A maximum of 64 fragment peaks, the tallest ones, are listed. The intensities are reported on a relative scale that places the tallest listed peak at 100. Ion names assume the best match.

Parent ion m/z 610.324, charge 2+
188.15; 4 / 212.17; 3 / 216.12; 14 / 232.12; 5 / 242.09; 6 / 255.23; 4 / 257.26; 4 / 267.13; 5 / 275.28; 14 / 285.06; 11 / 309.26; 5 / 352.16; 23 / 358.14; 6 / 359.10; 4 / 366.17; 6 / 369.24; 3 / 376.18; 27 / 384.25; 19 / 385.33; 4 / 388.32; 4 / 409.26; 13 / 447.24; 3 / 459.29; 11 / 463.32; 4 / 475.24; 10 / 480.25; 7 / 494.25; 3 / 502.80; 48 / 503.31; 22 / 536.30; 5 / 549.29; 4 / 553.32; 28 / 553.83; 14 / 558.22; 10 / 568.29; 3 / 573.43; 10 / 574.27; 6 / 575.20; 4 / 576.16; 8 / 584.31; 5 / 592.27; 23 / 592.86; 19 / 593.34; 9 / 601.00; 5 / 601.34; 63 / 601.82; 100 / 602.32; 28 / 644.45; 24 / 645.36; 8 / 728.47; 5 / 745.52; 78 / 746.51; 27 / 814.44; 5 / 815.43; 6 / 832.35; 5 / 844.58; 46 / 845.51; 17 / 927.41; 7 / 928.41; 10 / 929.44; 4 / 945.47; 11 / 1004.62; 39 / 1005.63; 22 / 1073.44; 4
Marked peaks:
275.28: y2
388.32: y3
459.29: y4
573.43: y5
644.45: y6
745.52: y7
844.58: y8
1004.62: y9
502.80: y9^2
553.32: y10^2
216.12: b2
376.18: b3
475.24: b4
576.16: b5
832.35: b8
945.47: b9
1073.44: b10
257.26: y2-H2O
728.47: y7-NH3
358.14: b3-H2O
558.22: b5-H2O
814.44: b8-H2O
815.43: b8-NH3
927.41: b9-H2O
928.41: b9-NH3
188.15: a2
447.24: a4
601.82: prec-H2O^2
645.36: y6+i
746.51: y7+i
845.51: y8+i
929.44: b9-NH3+i
1005.63: y9+i
Best match: NTC(cam)VTANAIKK
Reliability: very high
Monoisotopic mass: 1218.6391 Da
Backbone bonds with an ion: 10 of 10
Taxon: Prymnesium parvum
Measured neutral mass: 1218.633 Da
Residues whose order the peaks leave open: none

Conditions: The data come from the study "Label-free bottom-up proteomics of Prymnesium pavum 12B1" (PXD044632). The sample was obtained from Prymnesium parvum. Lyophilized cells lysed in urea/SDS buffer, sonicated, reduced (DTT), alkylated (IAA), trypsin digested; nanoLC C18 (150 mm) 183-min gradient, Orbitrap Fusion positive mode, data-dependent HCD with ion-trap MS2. Conditions of this sample: strain: 12B1; material: lyophilized cell pellet; extract: tryptic peptides (urea/SDS lysate). Protein digestion was performed with trypsin. Which instrument and fragmentation? Orbitrap Fusion and CID. Fragment m/z values are accurate only to about 0.5.